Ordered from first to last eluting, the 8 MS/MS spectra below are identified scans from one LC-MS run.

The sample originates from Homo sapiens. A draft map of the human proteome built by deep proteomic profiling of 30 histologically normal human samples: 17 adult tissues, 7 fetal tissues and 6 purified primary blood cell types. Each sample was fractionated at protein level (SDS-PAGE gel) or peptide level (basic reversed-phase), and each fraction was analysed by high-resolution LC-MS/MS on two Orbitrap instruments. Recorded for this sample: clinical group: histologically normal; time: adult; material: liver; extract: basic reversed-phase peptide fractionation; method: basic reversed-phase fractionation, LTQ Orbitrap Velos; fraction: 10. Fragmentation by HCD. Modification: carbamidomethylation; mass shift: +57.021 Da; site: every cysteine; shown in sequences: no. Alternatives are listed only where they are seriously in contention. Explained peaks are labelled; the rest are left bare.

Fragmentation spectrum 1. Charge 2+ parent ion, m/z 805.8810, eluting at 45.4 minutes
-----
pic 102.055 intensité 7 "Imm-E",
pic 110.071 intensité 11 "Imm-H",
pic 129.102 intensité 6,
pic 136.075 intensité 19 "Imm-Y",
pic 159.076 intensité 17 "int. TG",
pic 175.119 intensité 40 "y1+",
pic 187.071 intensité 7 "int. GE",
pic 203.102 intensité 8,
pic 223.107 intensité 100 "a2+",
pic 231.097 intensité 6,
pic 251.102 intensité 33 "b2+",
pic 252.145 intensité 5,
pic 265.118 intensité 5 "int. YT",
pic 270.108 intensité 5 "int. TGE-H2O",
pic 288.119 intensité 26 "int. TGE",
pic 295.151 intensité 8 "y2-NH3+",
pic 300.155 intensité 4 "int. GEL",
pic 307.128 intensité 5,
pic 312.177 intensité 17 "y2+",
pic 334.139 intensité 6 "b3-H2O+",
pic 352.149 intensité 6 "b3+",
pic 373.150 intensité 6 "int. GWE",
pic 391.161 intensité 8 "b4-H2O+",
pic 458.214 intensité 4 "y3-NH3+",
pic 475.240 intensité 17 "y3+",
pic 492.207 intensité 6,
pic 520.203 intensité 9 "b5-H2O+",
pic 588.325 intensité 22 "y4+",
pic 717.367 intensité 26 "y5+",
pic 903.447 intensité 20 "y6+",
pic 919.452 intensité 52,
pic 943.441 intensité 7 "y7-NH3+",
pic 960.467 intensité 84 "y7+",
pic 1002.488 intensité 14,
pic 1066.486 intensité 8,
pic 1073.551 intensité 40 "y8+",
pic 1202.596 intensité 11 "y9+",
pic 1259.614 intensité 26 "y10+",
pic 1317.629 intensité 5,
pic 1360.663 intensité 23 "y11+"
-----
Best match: SYTGELGWELYHR
Match confidence: 99%
Backbone bonds with an ion: 11 of 12
Taxon: Homo sapiens
Order not shown by the fragments: S1-Y2

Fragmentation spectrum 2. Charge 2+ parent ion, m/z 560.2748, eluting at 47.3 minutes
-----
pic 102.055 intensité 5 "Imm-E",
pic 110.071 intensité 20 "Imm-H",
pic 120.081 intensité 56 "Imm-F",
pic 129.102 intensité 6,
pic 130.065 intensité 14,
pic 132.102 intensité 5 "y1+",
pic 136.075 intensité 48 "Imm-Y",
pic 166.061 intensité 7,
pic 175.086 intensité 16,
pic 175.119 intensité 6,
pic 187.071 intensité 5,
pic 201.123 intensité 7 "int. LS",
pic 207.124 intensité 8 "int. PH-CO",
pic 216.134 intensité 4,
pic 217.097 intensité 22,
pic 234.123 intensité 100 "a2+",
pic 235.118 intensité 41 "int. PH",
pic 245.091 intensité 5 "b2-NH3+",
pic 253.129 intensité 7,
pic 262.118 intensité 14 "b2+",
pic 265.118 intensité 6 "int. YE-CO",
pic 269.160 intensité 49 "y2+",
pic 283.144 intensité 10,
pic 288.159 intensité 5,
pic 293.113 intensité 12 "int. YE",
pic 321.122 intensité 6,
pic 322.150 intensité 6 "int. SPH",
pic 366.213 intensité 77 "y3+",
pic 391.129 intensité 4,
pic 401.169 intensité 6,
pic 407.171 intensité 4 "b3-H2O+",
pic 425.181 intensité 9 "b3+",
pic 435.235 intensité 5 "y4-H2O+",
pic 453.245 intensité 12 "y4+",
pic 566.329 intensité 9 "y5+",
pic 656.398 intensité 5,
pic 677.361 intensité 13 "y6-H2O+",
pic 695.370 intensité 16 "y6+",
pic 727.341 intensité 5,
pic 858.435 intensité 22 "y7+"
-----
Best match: NFYELSPHI
Match confidence: 99%
Backbone bonds with an ion: 7 of 8
Taxon: Homo sapiens
Order not shown by the fragments: N1-F2

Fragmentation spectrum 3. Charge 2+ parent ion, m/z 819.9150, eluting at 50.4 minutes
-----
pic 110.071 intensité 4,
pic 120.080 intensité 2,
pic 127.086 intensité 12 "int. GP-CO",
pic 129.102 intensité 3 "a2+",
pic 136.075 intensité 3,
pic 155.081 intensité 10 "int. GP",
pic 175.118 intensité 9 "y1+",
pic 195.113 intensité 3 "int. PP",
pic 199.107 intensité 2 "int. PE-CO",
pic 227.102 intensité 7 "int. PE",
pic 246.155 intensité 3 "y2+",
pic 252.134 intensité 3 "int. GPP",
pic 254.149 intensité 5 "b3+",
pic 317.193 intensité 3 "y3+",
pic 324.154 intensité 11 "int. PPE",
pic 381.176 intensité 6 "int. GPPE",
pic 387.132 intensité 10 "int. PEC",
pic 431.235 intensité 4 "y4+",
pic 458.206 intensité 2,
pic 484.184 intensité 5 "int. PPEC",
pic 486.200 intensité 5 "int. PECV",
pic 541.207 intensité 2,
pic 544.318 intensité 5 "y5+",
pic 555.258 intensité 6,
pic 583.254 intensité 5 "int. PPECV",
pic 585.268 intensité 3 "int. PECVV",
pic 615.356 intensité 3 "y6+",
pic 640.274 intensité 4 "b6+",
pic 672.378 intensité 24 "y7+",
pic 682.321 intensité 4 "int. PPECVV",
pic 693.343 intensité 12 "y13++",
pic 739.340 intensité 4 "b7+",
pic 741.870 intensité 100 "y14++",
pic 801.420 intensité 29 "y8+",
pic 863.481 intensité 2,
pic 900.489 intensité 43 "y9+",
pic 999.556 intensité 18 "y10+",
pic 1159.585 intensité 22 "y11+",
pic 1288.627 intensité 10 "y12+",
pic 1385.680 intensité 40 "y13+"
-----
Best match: VGPPECVVEGALNAAR
Match confidence: 99%
Backbone bonds with an ion: 14 of 15
Taxon: Homo sapiens
Order not shown by the fragments: V1-G2

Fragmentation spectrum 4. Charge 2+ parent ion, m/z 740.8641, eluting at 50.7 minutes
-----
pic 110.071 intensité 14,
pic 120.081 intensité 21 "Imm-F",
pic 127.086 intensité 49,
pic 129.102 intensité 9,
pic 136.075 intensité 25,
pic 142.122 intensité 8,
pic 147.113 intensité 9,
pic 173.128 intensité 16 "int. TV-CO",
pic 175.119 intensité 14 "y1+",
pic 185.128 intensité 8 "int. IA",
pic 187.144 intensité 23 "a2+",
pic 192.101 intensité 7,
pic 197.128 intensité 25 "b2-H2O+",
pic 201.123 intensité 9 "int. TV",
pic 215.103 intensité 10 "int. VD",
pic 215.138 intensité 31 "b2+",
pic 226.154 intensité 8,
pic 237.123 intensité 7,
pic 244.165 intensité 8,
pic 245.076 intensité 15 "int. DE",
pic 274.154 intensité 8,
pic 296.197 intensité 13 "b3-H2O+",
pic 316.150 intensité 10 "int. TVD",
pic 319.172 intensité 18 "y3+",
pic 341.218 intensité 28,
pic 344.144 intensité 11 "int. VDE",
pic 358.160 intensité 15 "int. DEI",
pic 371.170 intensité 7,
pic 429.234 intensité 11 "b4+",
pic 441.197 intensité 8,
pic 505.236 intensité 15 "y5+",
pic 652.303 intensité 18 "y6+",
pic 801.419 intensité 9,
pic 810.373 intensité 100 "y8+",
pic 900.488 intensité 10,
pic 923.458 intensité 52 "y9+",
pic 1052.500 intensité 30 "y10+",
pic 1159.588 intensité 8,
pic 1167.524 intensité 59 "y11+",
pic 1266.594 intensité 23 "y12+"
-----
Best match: LTVDEIASFGEGSR
Match confidence: 99%
Backbone bonds with an ion: 9 of 13
Taxon: Homo sapiens
Order not shown by the fragments: L1-T2, A7-S8, G10-E11, G12-S13

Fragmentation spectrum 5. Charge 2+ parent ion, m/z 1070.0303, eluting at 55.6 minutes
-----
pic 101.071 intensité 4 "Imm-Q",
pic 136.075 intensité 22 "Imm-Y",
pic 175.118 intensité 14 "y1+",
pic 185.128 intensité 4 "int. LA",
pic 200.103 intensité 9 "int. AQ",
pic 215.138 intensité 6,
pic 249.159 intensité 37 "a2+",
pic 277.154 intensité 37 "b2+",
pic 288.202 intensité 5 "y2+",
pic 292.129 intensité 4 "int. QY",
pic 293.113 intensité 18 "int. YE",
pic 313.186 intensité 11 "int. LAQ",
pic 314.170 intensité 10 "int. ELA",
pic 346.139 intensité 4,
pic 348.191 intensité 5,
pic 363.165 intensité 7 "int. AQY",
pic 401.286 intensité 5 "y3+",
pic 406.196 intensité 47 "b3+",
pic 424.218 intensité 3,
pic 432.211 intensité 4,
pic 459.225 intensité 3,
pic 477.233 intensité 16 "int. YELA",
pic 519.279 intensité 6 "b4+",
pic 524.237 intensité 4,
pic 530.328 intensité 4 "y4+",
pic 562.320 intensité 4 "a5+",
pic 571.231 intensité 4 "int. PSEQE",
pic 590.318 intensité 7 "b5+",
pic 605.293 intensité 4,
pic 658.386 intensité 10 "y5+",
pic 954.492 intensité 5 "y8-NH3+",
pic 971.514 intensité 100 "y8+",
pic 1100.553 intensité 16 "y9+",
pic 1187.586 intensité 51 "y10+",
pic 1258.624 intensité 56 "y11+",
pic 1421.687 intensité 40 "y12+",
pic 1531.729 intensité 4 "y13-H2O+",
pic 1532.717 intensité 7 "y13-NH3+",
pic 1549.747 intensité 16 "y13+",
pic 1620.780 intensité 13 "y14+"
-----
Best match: LYELAQYASEPSEQELLR
Match confidence: 99%
Backbone bonds with an ion: 14 of 17
Taxon: Homo sapiens
Order not shown by the fragments: L1-Y2, P11-E13

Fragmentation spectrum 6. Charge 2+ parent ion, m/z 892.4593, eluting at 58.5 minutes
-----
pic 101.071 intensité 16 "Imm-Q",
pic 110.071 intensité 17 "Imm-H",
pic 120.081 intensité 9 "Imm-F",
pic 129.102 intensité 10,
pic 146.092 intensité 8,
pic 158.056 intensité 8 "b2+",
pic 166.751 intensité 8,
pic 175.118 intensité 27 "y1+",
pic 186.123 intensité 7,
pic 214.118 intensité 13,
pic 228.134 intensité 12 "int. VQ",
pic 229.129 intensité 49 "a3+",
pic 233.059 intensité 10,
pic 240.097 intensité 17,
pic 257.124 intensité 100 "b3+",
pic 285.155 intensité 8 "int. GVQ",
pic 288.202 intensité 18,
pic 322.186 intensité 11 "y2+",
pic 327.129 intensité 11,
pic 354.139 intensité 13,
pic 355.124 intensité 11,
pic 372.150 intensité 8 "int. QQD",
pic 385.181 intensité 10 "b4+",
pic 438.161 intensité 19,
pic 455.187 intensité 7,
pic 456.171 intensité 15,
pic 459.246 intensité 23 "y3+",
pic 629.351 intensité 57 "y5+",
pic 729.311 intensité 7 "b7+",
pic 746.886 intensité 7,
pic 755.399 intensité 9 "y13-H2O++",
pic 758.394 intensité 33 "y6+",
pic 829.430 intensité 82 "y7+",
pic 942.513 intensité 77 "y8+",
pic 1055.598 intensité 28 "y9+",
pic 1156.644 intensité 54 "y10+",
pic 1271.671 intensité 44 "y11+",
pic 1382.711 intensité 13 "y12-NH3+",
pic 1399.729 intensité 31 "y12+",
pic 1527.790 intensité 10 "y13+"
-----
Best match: [Carbamyl]-GGVQQDTILAEGLHFR
Match confidence: 99%
Backbone bonds with an ion: 13 of 15
Taxon: Homo sapiens
Order not shown by the fragments: G1-G2, G12-L13

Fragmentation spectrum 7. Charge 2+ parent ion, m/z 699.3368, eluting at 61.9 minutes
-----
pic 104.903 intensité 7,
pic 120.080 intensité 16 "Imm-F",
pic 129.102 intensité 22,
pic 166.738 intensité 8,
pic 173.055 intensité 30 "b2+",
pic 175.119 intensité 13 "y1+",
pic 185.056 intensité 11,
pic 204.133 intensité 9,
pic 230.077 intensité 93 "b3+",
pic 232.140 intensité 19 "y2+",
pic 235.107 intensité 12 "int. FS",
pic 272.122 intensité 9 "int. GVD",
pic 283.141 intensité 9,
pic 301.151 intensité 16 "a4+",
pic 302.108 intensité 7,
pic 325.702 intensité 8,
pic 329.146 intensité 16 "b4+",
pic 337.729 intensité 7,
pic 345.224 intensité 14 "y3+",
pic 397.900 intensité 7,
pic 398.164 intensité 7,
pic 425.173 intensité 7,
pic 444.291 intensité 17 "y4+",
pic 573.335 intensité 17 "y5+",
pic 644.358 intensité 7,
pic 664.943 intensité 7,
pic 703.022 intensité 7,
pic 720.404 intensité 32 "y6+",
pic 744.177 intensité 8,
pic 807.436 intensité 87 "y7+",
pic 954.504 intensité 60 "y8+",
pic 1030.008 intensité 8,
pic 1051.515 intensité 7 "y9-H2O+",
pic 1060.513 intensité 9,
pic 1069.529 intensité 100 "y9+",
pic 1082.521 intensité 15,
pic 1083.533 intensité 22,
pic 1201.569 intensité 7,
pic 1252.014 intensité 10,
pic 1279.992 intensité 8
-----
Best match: DGGVDFSFEVIGR
Match confidence: 99%
Backbone bonds with an ion: 11 of 12
Order not shown by the fragments: D1-G2

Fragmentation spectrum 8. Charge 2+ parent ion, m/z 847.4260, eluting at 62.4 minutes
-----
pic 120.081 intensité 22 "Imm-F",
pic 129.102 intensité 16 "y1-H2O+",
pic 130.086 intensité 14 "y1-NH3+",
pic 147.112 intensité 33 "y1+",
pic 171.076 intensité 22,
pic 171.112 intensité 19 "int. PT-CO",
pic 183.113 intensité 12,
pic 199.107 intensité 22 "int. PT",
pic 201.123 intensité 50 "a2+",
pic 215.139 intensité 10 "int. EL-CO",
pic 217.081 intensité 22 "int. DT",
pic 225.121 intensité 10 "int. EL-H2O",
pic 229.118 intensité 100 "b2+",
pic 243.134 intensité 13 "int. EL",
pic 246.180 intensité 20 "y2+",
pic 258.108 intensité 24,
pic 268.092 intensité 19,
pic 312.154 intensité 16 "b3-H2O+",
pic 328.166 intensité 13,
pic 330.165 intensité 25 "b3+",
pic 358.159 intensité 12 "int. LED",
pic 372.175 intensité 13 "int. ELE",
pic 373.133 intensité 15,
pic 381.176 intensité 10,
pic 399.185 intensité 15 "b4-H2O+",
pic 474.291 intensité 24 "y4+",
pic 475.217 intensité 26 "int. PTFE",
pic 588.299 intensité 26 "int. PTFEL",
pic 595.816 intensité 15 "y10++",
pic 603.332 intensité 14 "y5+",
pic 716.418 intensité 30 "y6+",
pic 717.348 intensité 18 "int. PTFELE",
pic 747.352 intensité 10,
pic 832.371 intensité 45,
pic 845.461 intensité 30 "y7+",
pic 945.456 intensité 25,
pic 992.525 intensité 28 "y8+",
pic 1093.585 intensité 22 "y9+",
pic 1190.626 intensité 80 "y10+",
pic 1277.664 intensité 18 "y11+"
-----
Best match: LDTSSPTFELEDLVK
Match confidence: 99%
Backbone bonds with an ion: 12 of 14
Taxon: Homo sapiens
Order not shown by the fragments: L1-D2, D12-L13